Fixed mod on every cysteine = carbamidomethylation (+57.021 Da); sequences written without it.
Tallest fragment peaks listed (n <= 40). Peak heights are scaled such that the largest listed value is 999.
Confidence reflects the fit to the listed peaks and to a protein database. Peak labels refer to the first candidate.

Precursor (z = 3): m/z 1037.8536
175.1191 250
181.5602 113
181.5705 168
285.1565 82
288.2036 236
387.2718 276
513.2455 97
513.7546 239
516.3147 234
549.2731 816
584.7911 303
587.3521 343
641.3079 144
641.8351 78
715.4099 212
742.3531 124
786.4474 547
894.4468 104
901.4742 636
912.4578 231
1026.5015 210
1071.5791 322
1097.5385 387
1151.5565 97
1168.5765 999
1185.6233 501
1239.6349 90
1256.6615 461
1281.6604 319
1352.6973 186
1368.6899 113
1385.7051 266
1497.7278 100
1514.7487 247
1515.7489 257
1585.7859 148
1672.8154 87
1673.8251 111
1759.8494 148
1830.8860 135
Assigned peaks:
- 175.1191: y1 +R
- 288.2036: y2 +I
- 387.2718: y3 +V
- 516.3147: y4 +E
- 587.3521: y5 +A
- 715.4099: y6 +Q
- 786.4474: y7 +A
- 901.4742: y8 +D
- 1071.5791: y9 +K(+42.01)
- 1185.6233: y10 +N
- 1256.6615: y11 +A
- 1385.7051: y12 +E
- 1514.7487: y13 +E
- 1585.7859: y14 +A
- 1672.8154: y15 +S
- 1759.8494: y16 +S
- 1830.8860: y17 +A
- 1368.6899: y25²⁺
- 513.2455: b4
- 641.3079: b5 +Q
- 742.3531: b6 +T
- 912.4578: b7 +K(+42.01)
- 1026.5015: b8 +N
- 513.7546: b8²⁺
- 1097.5385: b9 +A
- 549.2731: b9²⁺
- 1168.5765: b10 +A
- 584.7911: b10²⁺
- 1281.6604: b11 +I
- 1352.6973: b12 +A
- 1239.6349: y11-NH3
- 1497.7278: y13-NH3
- 894.4468: b7-H2O
- 1151.5565: b10-NH3
- 285.1565: int(K(+42.01)N)
- 1515.7489: y13+i
- 1673.8251: y15+i
Proposed peptides:
1. DIFHQTK(+42.01)NAAIASSAEEANK(+42.01)DAQAEVIR (prob. 0.90)
Calculated monoisotopic mass: 3110.5269 Da
Intensity explained: 97%
Backbone bonds with an ion: 25 of 27
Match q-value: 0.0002
Protein match: F-actin-capping protein subunit beta (CAP2, P13517)
Protein positions: 255-282
Organism: Saccharomyces cerevisiae
Stretches of unproven order: D1-F3

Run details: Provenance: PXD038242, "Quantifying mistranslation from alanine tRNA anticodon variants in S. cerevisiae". Species: Saccharomyces cerevisiae. The sample: material: cells; medium: medium lacking leucine and uracil. Digested with trypsin. Mass spectrometer: Orbitrap Eclipse. Fragmentation method: HCD.